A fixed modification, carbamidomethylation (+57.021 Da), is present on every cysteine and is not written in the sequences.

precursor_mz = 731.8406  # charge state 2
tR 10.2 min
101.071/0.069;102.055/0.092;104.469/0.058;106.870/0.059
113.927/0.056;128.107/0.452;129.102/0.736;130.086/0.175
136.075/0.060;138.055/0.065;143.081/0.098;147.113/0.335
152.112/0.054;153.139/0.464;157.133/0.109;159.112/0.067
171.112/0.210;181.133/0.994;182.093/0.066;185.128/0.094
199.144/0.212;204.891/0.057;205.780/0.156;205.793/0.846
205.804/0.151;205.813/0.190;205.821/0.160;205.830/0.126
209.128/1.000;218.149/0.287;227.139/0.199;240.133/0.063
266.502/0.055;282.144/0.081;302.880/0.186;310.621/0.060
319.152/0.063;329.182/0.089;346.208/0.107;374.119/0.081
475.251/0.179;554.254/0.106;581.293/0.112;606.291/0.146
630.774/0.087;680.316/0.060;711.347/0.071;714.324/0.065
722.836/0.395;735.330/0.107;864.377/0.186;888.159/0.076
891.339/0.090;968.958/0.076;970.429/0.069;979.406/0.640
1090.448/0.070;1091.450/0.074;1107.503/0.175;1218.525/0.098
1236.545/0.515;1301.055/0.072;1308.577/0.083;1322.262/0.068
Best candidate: [Acetyl]-LAEKDEEMEQAK [99%]
Elemental formula: C60H99N15O25S; Monoisotopic mass: 1461.6657 Da; Precursor mass error: +0.6 ppm; Residues whose order the peaks leave open: L1-A2
Fragment ions:
- Q immonium, 101.071
- E immonium, 102.055
- a1, 128.107
- y1-H2O, 129.102
- y1-NH3, 130.086
- y1, 147.113
- a2, 199.144
- b2-H2O, 209.128
- y2, 218.149
- b2, 227.139
- y3-NH3, 329.182
- y3, 346.208
- DEE internal, 374.119
- y4, 475.251
- y9++, 554.254
- b5-H2O, 581.293
- y5, 606.291
- prec-H2O++, 722.836
- y6, 735.330
- y7, 864.377
- y8, 979.406
- y9, 1107.503
- y10-H2O, 1218.525
- y10, 1236.545

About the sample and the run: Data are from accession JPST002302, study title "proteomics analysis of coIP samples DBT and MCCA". Material from Mus musculus was analysed. Sample details: treatment: IgG control pull-down. Proteolysis was carried out with trypsin. Peptides were fragmented with HCD and the spectra were recorded on Q Exactive.